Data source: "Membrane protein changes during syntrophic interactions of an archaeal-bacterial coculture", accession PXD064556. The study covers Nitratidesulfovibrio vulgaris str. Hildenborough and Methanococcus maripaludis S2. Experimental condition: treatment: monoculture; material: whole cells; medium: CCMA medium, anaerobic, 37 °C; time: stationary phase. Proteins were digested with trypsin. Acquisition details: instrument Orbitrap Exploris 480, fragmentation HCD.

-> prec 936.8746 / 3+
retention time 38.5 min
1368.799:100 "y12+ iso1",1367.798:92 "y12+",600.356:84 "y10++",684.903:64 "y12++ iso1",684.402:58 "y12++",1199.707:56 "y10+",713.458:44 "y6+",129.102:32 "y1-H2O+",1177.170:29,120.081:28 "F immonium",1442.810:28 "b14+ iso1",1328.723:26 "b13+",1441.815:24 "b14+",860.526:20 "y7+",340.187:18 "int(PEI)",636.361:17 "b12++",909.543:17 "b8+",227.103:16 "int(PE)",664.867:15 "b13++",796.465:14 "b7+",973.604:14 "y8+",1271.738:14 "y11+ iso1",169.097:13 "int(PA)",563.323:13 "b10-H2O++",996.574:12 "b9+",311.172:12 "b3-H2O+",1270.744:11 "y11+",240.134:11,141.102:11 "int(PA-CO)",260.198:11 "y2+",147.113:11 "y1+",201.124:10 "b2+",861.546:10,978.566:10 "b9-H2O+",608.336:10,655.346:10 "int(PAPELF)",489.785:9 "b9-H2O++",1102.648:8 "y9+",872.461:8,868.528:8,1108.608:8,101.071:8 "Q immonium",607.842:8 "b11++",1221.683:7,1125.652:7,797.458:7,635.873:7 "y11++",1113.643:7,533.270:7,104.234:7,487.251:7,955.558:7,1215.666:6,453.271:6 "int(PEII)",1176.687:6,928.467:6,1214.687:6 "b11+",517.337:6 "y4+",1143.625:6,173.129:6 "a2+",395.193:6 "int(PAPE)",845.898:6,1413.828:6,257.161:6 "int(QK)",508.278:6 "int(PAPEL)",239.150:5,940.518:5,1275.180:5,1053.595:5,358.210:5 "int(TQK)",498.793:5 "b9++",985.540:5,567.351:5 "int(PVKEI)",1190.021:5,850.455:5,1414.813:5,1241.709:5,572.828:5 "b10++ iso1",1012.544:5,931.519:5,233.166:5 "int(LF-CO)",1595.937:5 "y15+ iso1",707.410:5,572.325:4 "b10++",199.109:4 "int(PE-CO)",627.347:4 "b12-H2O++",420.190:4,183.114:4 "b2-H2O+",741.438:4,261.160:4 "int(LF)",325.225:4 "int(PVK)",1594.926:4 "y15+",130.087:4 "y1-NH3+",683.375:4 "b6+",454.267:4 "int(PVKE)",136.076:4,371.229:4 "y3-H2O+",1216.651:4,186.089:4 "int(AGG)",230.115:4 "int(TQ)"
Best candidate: VTQKPEIISFAGGLPAPELFPVKEIK - very strong, 99%
Elemental formula: C133H214N30O36 | Monoisotopic mass: 2807.5837 Da | Share of listed intensity explained: 81% | From protein: Aminotransferase (Subgroup I) (MMP0096, Q6M122) | Protein positions: 23-48 | Taxon: Methanococcus maripaludis